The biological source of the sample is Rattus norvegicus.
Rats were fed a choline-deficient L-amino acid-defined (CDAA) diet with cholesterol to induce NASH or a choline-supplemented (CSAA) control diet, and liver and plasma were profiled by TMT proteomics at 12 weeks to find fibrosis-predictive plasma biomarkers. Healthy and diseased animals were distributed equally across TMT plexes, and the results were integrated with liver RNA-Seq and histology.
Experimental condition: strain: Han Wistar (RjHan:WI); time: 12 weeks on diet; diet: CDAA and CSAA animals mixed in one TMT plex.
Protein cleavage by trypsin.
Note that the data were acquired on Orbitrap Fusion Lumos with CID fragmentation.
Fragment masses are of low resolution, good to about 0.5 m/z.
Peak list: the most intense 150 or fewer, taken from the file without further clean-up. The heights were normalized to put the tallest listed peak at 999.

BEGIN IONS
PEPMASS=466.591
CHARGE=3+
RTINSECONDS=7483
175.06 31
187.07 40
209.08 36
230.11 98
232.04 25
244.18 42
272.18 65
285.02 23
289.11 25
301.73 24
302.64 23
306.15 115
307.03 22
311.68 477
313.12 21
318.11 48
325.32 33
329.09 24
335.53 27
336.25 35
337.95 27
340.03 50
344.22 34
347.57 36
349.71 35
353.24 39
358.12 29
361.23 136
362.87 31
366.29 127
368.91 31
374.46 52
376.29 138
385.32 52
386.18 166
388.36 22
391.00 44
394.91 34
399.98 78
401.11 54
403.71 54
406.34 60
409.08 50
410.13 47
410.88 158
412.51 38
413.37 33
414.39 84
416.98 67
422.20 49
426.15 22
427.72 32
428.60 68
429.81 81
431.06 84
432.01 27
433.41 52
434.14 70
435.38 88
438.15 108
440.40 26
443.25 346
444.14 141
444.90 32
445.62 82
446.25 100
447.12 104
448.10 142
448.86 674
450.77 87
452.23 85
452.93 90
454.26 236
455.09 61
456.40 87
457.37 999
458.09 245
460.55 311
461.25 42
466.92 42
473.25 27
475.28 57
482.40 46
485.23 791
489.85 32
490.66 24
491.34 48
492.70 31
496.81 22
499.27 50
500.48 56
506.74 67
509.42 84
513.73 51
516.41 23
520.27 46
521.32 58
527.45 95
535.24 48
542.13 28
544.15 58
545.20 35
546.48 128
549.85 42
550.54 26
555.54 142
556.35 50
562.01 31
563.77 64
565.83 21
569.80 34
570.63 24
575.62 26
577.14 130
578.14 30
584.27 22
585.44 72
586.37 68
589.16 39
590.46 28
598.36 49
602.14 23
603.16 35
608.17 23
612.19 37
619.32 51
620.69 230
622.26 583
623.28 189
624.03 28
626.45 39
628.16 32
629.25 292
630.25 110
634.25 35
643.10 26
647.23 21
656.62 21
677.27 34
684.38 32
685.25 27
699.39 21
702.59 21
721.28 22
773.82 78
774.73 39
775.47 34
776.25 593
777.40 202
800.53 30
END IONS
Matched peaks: 175.06 is y1; 386.18 is y3; 485.23 is y4; 622.26 is y5; 311.68 is y5++; 443.25 is b2; 629.25 is b3; 776.25 is b4; 457.37 is b5++; 460.55 is precursor-H2O+++; 444.14 is b2 isotope; 623.28 is y5 isotope; 630.25 is b3 isotope; 777.40 is b4 isotope
Peptide matches:
* [TMT6plex]-VNWFHVNPR	0.99
Share of listed intensity explained: 39% | Backbone bonds with an ion: 6 of 8 | From protein: Beta-mannosidase (Manba, Q4FZV0) | Organism: Rattus norvegicus | Precursor neutral mass: 1396.751 Da